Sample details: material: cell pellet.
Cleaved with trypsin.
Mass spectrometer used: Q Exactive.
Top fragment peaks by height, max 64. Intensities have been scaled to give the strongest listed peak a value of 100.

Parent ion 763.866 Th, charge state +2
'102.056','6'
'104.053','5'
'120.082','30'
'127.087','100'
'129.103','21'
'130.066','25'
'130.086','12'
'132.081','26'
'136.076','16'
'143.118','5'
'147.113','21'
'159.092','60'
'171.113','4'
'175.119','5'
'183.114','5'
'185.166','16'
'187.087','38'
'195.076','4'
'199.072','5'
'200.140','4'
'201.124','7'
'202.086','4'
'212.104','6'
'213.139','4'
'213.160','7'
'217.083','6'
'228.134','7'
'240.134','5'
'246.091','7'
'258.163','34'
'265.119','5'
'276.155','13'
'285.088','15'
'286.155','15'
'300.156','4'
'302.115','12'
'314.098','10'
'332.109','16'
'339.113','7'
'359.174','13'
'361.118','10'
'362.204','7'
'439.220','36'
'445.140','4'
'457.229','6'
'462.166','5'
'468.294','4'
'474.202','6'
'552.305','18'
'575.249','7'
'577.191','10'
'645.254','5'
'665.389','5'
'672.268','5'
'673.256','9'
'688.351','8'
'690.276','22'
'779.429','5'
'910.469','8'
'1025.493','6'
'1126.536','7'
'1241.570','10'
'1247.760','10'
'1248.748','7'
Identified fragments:
147.113  y1 +K
276.155  y2 +E
439.220  y3 +Y
552.305  y4 +I
665.389  y5 +L
779.429  y6 +N
910.469  y7 +M
1025.493  y8 +D
1126.536  y9 +T
1241.570  y10 +D
286.155  b2 +VW
129.103  y1-H2O
130.086  y1-NH3
258.163  a2
314.098  DTD-H2O internal
332.109  DTD internal
359.174  MNL internal
361.118  DMN internal
462.166  TDMN internal
474.202  DMNL internal
102.056  immonium E
104.053  immonium M
136.076  immonium Y
159.092  immonium W
Candidates, best first:
#1 VWDTDMNLIYEK (99%)
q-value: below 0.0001
Residues the ladder does not order: V1-W2